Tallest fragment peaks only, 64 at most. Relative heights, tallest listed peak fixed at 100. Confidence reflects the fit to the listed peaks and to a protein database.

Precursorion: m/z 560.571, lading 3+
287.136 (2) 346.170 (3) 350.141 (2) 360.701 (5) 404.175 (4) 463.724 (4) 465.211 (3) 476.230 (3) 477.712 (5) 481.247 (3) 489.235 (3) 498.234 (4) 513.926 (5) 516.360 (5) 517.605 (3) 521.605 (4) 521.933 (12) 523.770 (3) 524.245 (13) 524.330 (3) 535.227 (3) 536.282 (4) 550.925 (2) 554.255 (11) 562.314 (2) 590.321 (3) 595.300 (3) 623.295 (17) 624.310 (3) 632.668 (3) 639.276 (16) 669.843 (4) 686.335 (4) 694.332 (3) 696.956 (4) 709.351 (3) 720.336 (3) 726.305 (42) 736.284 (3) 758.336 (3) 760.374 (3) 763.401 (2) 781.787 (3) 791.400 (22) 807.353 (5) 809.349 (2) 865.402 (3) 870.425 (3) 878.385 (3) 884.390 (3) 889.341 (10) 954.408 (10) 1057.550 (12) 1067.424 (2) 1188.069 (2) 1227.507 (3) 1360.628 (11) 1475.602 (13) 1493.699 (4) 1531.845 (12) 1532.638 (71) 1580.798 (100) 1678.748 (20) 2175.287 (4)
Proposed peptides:
1. FGDRFPAM(diox)SDAYDR, 0.90
Mods: dioxidation on M8 | Molecular formula: C72H102N20O25S | Matched intensity: 38% | Source protein: Purine nucleoside phosphorylase (PNP, P00491) | Species: Homo sapiens | Measured neutral mass: 1678.691 Da
Ion assignments:
| m/z | ion |
|---|---|
| 476.230 | b4 |
| 477.712 | b8++ |
| 524.245 | y4 |
| 595.300 | a5 |
| 623.295 | b5 |
| 639.276 | y5 |
| 720.336 | b6 |
| 726.305 | y6 |
| 889.341 | y7 |
| 954.408 | b8 |
| 1227.507 | b11 |
| 1475.602 | y12 |
| 1532.638 | y13 |

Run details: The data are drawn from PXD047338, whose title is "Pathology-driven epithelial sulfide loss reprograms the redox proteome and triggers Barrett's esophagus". The origin of the sample is Homo sapiens. Conditions of this sample: material: esophageal biopsy. enzyme=trypsin. For these measurements the instrument was timsTOF Pro 2.